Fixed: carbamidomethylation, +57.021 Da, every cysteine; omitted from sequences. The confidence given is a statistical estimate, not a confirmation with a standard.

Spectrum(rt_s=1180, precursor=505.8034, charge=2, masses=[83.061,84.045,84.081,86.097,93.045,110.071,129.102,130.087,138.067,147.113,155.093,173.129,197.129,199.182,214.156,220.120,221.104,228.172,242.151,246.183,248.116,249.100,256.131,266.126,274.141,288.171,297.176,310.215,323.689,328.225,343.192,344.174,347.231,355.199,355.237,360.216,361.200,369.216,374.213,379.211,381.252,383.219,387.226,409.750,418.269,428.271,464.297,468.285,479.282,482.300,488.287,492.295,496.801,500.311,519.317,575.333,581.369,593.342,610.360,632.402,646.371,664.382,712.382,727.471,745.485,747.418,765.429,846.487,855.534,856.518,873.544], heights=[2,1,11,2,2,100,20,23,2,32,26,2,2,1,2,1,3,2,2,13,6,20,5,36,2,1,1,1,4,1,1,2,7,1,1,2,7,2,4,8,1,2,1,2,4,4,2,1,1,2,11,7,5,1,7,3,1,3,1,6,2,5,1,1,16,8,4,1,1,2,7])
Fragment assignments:
y1 +K 147.113
y2 +V 246.183
y3 +T 347.231
y4 +A 418.269
y5 +T 519.317
y6 +I 632.402
y7 +L 745.485
y8 +Q 873.544
b2 +HQ 266.126
b3 +L 379.211
b4 +I 492.295
b5 +T 593.342
b5(2+) 297.176
b6 +A 664.382
b7 +T 765.429
b7(2+) 383.219
y1-18 129.102
y1-17 130.087
y2-18 228.172
y7-18 727.471
y8-18 855.534
y8-17 856.518
y8-18(2+) 428.271
b2-18 248.116
b2-17 249.100
b3-18 361.200
b5-18 575.333
b5-18(2+) 288.171
b6-18 646.371
b6-18(2+) 323.689
b7-18 747.418
b7-18(2+) 374.213
b8-18 846.487
precursor-18(2+) 496.801
internal QL-28 214.156
internal QL 242.151
internal TAT-18 256.131
internal TAT 274.141
internal LIT-18 310.215
internal LIT 328.225
internal QLI 355.237
internal ITAT 387.226
imm Q-17 84.045
imm K-17 84.081
imm L/I 86.097
imm H 110.071
What it could be:
1) HQLITATVK (high, 99%)
PTMs: none | Monoisotopic mass: 1009.5920 Da | Precursor mass error: +0.2 ppm | Matched intensity: 84% | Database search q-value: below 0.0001

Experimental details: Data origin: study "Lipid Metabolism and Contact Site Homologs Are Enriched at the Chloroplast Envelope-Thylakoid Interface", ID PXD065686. This one is from Lathyrus oleraceus. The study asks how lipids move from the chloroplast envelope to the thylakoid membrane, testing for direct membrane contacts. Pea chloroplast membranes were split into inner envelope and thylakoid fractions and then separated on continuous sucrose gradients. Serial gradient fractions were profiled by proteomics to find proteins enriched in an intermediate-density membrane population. Sample conditions: material: chloroplast membrane fraction; extract: sucrose gradient membrane fraction, in-gel tryptic digest. Protease: trypsin. For these measurements the instrument was Orbitrap Eclipse.